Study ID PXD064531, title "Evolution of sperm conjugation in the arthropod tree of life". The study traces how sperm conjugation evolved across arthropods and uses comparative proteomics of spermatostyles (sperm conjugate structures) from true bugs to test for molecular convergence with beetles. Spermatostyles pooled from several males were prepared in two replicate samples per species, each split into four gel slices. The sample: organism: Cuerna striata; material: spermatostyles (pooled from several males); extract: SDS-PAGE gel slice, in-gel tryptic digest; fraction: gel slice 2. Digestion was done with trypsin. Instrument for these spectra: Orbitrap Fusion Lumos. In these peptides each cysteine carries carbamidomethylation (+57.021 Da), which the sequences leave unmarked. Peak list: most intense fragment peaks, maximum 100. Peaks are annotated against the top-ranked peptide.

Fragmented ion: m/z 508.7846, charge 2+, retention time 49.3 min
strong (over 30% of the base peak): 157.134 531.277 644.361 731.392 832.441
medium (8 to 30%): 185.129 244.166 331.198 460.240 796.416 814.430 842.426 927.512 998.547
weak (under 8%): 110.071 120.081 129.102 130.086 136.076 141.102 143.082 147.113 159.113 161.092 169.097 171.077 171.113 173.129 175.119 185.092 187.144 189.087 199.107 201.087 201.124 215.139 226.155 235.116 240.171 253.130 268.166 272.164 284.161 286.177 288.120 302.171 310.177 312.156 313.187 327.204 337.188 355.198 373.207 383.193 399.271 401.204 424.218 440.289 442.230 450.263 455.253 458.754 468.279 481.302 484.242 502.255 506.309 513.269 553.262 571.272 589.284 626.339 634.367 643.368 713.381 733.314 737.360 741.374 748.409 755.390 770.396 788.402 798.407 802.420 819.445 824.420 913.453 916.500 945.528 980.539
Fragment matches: 129.102 -> y1-H2O, 130.086 -> y1-NH3, 147.113 -> y1, 157.134 -> a2, 161.092 -> internal-TS-CO, 171.077 -> internal-TS-H2O, 173.129 -> internal-SL-CO, 185.092 -> internal-SP, 185.129 -> b2, 187.144 -> internal-LT-CO, 189.087 -> internal-TS, 201.087 -> internal-AE, 201.124 -> internal-SL, 215.139 -> internal-LT, 226.155 -> y2-H2O, 244.166 -> y2, 268.166 -> b3-H2O, 284.161 -> internal-LTS-H2O, 286.177 -> b3, 288.120 -> internal-AES, 302.171 -> internal-LTS, 313.187 -> y3-H2O, 331.198 -> y3, 355.198 -> b4-H2O, 373.207 -> b4, 401.204 -> internal-SLAE, 442.230 -> y4-H2O, 460.240 -> y4, 468.279 -> b5-H2O, 513.269 -> y5-H2O, 531.277 -> y5, 644.361 -> y6, 713.381 -> y7-H2O, 731.392 -> y7, 755.390 -> b8-H2O, 814.430 -> y8-H2O, 832.441 -> y8, 927.512 -> y9-H2O, 945.528 -> y9
Best match: ALTSLAESPK, probability 99%
PTMs: none
Elemental formula: C44H77N11O16
Mass error: -0.3 ppm
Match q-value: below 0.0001
Source protein: Condensin complex subunit 1 C-terminal domain-containing protein (g.12729, A0A1B6ESR5)
Precursor neutral mass: 1015.555 Da